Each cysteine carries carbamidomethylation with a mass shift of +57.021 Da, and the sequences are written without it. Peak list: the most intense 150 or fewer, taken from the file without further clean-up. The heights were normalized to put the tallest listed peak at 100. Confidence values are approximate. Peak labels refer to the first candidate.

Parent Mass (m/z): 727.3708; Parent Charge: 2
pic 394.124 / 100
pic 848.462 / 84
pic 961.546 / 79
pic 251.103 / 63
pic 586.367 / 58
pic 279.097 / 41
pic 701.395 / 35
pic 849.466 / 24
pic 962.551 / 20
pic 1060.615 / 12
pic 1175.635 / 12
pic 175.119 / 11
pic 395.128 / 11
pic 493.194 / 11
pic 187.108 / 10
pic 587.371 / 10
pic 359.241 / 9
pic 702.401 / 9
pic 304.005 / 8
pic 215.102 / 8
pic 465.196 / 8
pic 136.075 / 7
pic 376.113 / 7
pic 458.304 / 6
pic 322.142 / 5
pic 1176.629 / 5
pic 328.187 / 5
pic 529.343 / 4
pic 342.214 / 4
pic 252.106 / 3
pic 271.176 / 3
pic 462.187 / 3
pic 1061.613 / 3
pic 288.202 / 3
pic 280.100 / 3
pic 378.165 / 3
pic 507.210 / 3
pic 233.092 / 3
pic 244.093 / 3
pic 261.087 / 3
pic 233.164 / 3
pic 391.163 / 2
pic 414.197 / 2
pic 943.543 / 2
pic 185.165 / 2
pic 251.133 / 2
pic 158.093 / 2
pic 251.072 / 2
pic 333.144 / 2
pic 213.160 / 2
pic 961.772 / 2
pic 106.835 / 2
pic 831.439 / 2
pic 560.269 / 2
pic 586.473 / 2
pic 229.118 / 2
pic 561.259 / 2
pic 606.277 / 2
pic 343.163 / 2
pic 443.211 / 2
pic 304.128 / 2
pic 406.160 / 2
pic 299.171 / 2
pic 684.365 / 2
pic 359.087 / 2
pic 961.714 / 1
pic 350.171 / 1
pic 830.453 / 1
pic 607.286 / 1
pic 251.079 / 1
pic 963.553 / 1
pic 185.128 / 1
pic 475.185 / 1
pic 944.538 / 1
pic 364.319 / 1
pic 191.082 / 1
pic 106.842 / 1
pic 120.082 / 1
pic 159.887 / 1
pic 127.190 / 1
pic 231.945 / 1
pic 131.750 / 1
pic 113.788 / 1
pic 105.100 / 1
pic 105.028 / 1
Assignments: immonium F 120.082, immonium Y 136.075, y(1)-NH3 158.093, y(1) 175.119, int AL 185.128, int VL-CO 185.165, int DV-CO 187.108, int VL 213.160, int DV 215.102, int N(deam)GA 244.093, a(2) 251.103, a(2) isotope 252.106, b(2)-H2O 261.087, y(2)-NH3 271.176, b(2) 279.097, b(2) isotope 280.100, y(2) 288.202, int GAVA 299.171, int DVL 328.187, y(3)-NH3 342.214, int N(deam)GAV 343.163, y(3) 359.241, b(3)-H2O 376.113, int YDV 378.165, int FN(deam)GA 391.163, b(3) 394.124, b(3) isotope 395.128, y(4) 458.304, a(4) 465.196, b(4)-H2O 475.185, b(4) 493.194, y(5) 529.343, y(6) 586.367, y(6) isotope 587.371, b(5) 606.277, b(5) isotope 607.286, y(7)-NH3 684.365, y(7) 701.395, y(7) isotope 702.401, y(8)-NH3 831.439, y(8) 848.462, y(8) isotope 849.466, y(9) 961.546, y(9) isotope 962.551, y(9) 2nd isotope 963.553, y(10) 1060.615, y(10) isotope 1061.613, y(11) 1175.635, y(11) isotope 1176.629
Match: DYDVLFN(deam)GAVALR
Confidence in the match: firm, 99%
Modified residues: deamidation on N7
Formula: C66H100N16O21
Calculated monoisotopic mass: 1452.7249 Da
Precursor error: +1.5 ppm
Bond coverage: 11 of 12
Protein match: 26 kDa antigen (ahpC, A0AAI8QGK0)
Protein's organism: Helicobacter cinaedi
Measured neutral mass: 1452.727 Da
Stretches of unproven order: D1-Y2

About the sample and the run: The specimen is from Helicobacter cinaedi CCUG 18818 = ATCC BAA-847. Conditions of this sample: strain: ATCC BAA-847. The protease used was trypsin. MS instrument: Q Exactive HF.